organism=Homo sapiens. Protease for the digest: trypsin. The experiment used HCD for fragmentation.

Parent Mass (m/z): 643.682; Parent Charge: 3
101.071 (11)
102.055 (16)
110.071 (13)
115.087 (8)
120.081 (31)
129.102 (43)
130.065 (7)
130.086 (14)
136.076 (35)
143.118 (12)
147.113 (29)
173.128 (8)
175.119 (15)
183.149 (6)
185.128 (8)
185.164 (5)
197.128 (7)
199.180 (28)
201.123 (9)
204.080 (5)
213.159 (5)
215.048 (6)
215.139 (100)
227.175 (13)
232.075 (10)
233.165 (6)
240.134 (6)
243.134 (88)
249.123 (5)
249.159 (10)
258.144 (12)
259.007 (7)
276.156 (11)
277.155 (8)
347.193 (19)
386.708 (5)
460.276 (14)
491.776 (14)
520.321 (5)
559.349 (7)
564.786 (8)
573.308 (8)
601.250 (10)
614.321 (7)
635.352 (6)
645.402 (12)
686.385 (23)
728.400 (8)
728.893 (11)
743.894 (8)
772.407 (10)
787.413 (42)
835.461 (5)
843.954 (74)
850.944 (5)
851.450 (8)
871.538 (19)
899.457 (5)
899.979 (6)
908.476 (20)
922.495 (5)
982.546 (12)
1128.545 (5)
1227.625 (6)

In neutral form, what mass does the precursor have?
1928.024 Da. Working: subtract the proton mass 1.00728 from the m/z, then multiply by 3.

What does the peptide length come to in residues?
18 amino acid residues.

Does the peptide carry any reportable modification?
None.

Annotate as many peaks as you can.
147.11 y1+ +K; 276.16 y2+ +E; 347.19 y3+ +A; 460.28 y4+ +L; 559.35 y5+ +V; 686.39 y13++; 743.89 y14++ +D; 787.41 y15++ +S; 843.95 y16++ +L; 908.48 y17++ +E; 243.13 b2+ +LE; 564.79 b11++; 129.10 y1-H2O+; 130.09 y1-NH3+; 258.14 y2-H2O+; 215.14 a2+; 173.13 int LS-CO; 185.13 int LA; 185.16 int VL-CO; 201.12 int LS; 213.16 int VL; 102.06 immonium E

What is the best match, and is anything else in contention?
LELSDNRVSGGLEVLAEK
ID confidence: 99%

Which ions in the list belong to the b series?
b2 and b11.

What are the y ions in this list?
y1, y2, y3, y4, y5, y13, y14, y15, y16 and y17.

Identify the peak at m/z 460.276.
The peak at m/z 460.276 comes from y4+, that is, the last 4 residues (LAEK), charge 1+.